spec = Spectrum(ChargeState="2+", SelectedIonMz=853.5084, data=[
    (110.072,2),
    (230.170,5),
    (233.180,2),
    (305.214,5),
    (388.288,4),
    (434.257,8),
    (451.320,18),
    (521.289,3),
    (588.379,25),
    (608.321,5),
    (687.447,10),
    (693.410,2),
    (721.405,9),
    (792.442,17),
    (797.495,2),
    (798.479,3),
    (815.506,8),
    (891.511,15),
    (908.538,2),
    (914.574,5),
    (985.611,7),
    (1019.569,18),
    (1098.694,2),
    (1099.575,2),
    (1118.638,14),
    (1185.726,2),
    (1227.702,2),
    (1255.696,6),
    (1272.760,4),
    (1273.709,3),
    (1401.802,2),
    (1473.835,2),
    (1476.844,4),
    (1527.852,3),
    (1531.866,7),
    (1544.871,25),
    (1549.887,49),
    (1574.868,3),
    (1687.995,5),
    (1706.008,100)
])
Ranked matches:
* (tmtpro)-ESSLAVQVHK(tmtpro) [near certain, 99%]
Calculated mass: 1705.0020 Da
Matched intensity: 71%
Bonds covered: 9 of 9
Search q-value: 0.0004
Neutral mass: 1705.002 Da
Labelled peaks: 110.072 immonium H, 305.214 tag ion, 434.257 b1, 451.320 y1, 521.289 b2, 588.379 y2, 608.321 b3, 687.447 y3, 693.410 a4, 721.405 b4, 792.442 b5, 797.495 y4-H2O, 798.479 y4-NH3, 815.506 y4, 891.511 b6, 914.574 y5, 985.611 y6, 1019.569 b7, 1098.694 y7, 1118.638 b8, 1185.726 y8, 1227.702 a9, 1255.696 b9, 1272.760 y9, 1706.008 p

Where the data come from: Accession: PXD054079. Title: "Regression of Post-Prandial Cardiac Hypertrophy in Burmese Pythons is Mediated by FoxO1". The sample under study is from Python bivittatus. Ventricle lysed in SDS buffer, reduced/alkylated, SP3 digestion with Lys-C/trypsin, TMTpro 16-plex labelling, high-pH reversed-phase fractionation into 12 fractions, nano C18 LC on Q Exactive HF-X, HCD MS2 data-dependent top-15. Recorded for this sample: material: heart ventricle tissue; mixed: pooled feeding timepoints (TMT multiplex). The protein sample was treated with trypsin for digestion. MS/MS acquired on Q Exactive HF-X. The peak lists were processed by MaxQuant, which moves fragments of known charge to their 1+ m/z.